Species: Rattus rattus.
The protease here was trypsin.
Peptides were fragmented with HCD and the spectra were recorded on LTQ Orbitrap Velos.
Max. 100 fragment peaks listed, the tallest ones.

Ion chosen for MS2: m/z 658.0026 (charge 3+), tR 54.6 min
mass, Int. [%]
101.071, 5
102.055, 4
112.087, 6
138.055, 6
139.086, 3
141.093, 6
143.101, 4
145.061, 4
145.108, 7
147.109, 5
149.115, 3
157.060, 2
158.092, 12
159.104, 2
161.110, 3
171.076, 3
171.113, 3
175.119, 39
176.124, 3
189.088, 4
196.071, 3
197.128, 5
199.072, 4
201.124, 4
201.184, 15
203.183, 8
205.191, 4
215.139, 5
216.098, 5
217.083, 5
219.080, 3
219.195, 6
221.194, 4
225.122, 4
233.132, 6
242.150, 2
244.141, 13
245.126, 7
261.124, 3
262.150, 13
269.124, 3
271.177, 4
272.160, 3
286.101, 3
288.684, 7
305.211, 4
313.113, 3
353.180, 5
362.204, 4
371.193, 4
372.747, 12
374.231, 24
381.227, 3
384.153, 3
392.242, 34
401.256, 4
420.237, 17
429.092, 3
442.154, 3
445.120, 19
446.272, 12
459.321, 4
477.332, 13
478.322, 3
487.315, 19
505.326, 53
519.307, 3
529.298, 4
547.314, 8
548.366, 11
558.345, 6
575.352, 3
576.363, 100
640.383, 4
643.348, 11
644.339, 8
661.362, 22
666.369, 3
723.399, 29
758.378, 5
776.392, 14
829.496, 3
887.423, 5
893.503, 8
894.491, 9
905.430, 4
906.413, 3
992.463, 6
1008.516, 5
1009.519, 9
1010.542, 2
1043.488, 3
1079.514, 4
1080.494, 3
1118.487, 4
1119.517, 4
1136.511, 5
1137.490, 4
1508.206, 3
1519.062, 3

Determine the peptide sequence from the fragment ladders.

The precursor ion (m/z 658.0026, charge 3+) has a neutral mass of 1970.986 Da.

Starting from water plus a proton (19.018), the y series reads from the C-terminus:
y1 175.119: +156.101 = R
y2 262.150: +87.031 = S
y4 446.272: +184.122 = a gap that may be A + L/I (this step gives no order)
y5 547.314: +101.042 = T
y6 661.362: +114.048 = N
y7 776.392: +115.030 = D
y8 905.430: +129.038 = E
y9 992.463: +87.033 = S
y11 1136.511: +144.048 = a gap that may be G + S (this step gives no order)
From the final y ion to the whole peptide (MH+): 835.48 = a stretch of undetermined residues

Reading from the N-terminal end, the b series starts at a proton (1.007):
b1 392.242: +391.235 = S with the terminal +304.21
b2 505.326: +113.084 = L/I
b3 576.363: +71.037 = A
b4 723.399: +147.036 = M(+15.99)
b6 893.503: +170.104 = a gap that may be A + V, or G + L/I (this step gives no order)

Across the two ladders, b 723.399 to the complement of y 1136.511: 113.09 = L/I
Across the two ladders, b 893.503 to the complement of y 1136.511: 57.01 = G
Across the two ladders, b 893.503 to the complement of y 992.463: 87.03 = S

What the steps support is (+304.21)-SLAM(+15.99)LGSSEDNT{184.122}SR; they leave the rest open. L stands for leucine or isoleucine, which have the same mass.

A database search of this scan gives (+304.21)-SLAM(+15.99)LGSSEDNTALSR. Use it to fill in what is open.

- AL: calculated 184.121, observed 184.122
Calculated mass 1970.989 Da; observed 1970.986 Da.

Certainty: 0.99
Labelled peaks: 102.055 [imm(E)], 112.087 [imm(R-NH3)], 145.061 [internal GS], 158.092 [y(1)-NH3], 171.113 [internal LG], 175.119 [y(1)], 176.124 [y(1) 13C], 189.088 [internal SE-CO], 199.072 [internal SE-H2O], 201.124 [internal LS], 216.098 [internal NT], 217.083 [internal SE], 219.080 [internal AM(+15.99)], 233.132 [internal M(+15.99)L-CO], 244.141 [y(2)-H2O], 245.126 [y(2)-NH3], 261.124 [internal M(+15.99)L], 262.150 [y(2)], 272.160 [internal ALS], 305.211 [cleaved tag], 392.242 [b(1)], 446.272 [y(4)], 477.332 [a(2)], 487.315 [b(2)-H2O], 505.326 [b(2)], 529.298 [y(5)-H2O], 547.314 [y(5)], 548.366 [a(3)], 558.345 [b(3)-H2O], 576.363 [b(3)], 643.348 [y(6)-H2O], 644.339 [y(6)-NH3], 661.362 [y(6)], 723.399 [b(4)], 758.378 [y(7)-H2O], 776.392 [y(7)], 829.496 [b(6)-CH4SO], 887.423 [y(8)-H2O], 893.503 [b(6)], 905.430 [y(8)], 992.463 [y(9)], 1118.487 [y(11)-H2O], 1136.511 [y(11)]